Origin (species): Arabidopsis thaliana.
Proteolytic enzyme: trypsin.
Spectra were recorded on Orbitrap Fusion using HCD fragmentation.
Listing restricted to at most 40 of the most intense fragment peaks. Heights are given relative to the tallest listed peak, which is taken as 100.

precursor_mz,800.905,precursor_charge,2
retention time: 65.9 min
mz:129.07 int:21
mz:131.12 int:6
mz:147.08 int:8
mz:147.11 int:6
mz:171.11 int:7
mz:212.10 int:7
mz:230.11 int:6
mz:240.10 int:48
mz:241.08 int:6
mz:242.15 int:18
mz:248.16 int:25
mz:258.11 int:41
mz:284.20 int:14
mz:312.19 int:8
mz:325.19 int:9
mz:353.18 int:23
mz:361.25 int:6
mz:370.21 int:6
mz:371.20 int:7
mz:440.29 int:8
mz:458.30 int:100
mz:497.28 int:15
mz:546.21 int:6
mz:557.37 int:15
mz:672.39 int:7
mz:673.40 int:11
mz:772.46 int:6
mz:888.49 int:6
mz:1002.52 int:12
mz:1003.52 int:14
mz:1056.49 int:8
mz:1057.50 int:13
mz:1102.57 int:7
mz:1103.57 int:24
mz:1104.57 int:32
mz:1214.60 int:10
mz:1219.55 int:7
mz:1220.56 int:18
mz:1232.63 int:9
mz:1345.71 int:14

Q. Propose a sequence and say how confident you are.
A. EQLQTDDVDVPLTK
Conf.: 99%

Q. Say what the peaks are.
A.
147.11	y1
248.16	y2
361.25	y3
458.30	y4
557.37	y5
672.39	y6
1102.57	y10
258.11	b2
371.20	b3
440.29	y4-H2O
240.10	b2-H2O
241.08	b2-NH3
353.18	b3-H2O
230.11	a2
242.15	int(QL)
312.19	int(PLT)
370.21	int(QLQ)